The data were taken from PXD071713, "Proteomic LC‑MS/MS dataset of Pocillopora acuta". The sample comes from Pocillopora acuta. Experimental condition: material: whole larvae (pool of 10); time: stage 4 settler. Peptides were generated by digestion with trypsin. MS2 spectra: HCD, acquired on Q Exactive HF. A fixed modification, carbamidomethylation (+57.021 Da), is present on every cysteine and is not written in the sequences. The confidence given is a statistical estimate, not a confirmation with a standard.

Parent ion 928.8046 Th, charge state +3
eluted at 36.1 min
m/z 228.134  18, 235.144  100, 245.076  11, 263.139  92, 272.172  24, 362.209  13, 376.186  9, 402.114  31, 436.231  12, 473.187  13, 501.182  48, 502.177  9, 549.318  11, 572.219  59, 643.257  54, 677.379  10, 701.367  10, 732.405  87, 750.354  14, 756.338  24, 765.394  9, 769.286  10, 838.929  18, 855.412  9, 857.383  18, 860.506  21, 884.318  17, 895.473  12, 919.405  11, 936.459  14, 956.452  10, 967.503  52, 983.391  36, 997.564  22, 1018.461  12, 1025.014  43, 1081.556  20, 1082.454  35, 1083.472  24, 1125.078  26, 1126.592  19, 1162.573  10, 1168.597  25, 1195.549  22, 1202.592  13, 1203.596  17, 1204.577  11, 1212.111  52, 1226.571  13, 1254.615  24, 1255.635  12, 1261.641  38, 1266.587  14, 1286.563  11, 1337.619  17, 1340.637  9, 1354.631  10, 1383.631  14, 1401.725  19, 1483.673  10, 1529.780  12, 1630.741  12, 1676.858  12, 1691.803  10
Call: YVVSSSLDGSLFQFQEHKPYTVPR
Estimated confidence: near certain
PTMs: none
Calculated mass: 2783.3919 Da
Intensity explained: 52%
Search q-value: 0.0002
Order taken from the database: Y1-V2, G9-S10, F14-Q15, P19-V22, P23-R24
Explained peaks:
m/z 228.134  18 y4-NH3²⁺, 235.144  100 a2, 245.076  11 ?, 263.139  92 b2, 272.172  24 y2, 362.209  13 b3, 376.186  9 ?, 402.114  31 ?, 436.231  12 ?, 473.187  13 ?, 501.182  48 ?, 502.177  9 ?, 549.318  11 ?, 572.219  59 ?, 643.257  54 ?, 677.379  10 ?, 701.367  10 y11²⁺, 732.405  87 y6, 750.354  14 ?, 756.338  24 ?, 765.394  9 y12²⁺, 769.286  10 ?, 838.929  18 y13²⁺, 855.412  9 ?, 857.383  18 ?, 860.506  21 y7, 884.318  17 ?, 895.473  12 y14²⁺, 919.405  11 ?, 936.459  14 ?, 956.452  10 ?, 967.503  52 y16²⁺, 983.391  36 ?, 997.564  22 y8, 1018.461  12 ?, 1025.014  43 y17²⁺, 1081.556  20 y18²⁺, 1082.454  35 ?, 1083.472  24 ?, 1125.078  26 y19²⁺, 1126.592  19 y9, 1162.573  10 ?, 1168.597  25 y20²⁺, 1195.549  22 ?, 1202.592  13 ?, 1203.596  17 y21-NH3²⁺, 1204.577  11 ?, 1212.111  52 y21²⁺, 1226.571  13 ?, 1254.615  24 ?, 1255.635  12 b12, 1261.641  38 y22²⁺, 1266.587  14 ?, 1286.563  11 ?, 1337.619  17 ?, 1340.637  9 ?, 1354.631  10 ?, 1383.631  14 ?, 1401.725  19 y11, 1483.673  10 ?, 1529.780  12 y12, 1630.741  12 ?, 1676.858  12 y13, 1691.803  10 ?
Probably mixed in: VQFEQCM[+15.9949]ELQLFNR [z=2] - y3 436.231, y4 549.318, y9 1226.571, y10 1354.631, y11 1483.673, y12 1630.741